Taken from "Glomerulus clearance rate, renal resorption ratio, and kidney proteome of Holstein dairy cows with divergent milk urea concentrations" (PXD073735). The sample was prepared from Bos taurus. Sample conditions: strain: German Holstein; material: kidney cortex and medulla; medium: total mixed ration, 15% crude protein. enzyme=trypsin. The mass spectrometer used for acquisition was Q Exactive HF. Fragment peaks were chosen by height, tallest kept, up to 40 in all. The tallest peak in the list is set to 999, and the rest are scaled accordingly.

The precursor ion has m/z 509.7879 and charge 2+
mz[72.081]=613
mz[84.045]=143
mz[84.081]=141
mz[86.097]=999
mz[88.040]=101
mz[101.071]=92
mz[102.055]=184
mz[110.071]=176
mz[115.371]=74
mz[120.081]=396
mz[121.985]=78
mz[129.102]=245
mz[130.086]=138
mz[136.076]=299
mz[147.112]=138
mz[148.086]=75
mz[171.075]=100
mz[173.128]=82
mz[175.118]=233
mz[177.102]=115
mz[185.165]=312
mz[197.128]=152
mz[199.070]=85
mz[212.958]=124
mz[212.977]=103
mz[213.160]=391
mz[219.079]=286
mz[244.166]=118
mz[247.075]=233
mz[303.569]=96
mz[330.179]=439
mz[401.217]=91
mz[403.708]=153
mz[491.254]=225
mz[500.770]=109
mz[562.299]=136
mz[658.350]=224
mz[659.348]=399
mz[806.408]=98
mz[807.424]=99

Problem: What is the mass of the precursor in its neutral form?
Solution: That works out to 1017.561 Da: (m/z − 1.00728) × 2.

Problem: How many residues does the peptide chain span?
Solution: 10 residues in total.

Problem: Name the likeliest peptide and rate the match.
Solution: LVFPAATSGR
ID confidence: confident
Close rivals: -

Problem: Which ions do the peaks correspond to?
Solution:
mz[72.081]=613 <immonium V>
mz[84.045]=143 <n/a>
mz[84.081]=141 <n/a>
mz[86.097]=999 <immonium L/I>
mz[88.040]=101 <n/a>
mz[101.071]=92 <n/a>
mz[102.055]=184 <n/a>
mz[110.071]=176 <n/a>
mz[115.371]=74 <n/a>
mz[120.081]=396 <immonium F>
mz[121.985]=78 <n/a>
mz[129.102]=245 <n/a>
mz[130.086]=138 <n/a>
mz[136.076]=299 <n/a>
mz[147.112]=138 <n/a>
mz[148.086]=75 <n/a>
mz[171.075]=100 <n/a>
mz[173.128]=82 <n/a>
mz[175.118]=233 <y1>
mz[177.102]=115 <n/a>
mz[185.165]=312 <a2>
mz[197.128]=152 <n/a>
mz[199.070]=85 <n/a>
mz[212.958]=124 <n/a>
mz[212.977]=103 <n/a>
mz[213.160]=391 <b2>
mz[219.079]=286 <n/a>
mz[244.166]=118 <n/a>
mz[247.075]=233 <n/a>
mz[303.569]=96 <n/a>
mz[330.179]=439 <y7 2+>
mz[401.217]=91 <n/a>
mz[403.708]=153 <y8 2+>
mz[491.254]=225 <y5>
mz[500.770]=109 <n/a>
mz[562.299]=136 <y6>
mz[658.350]=224 <n/a>
mz[659.348]=399 <y7>
mz[806.408]=98 <y8>
mz[807.424]=99 <n/a>

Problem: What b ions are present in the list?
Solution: b2.

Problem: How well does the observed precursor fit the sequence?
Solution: Against the calculated m/z of 509.7876, the error is +0.5 ppm.

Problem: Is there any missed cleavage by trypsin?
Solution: No missed cleavages.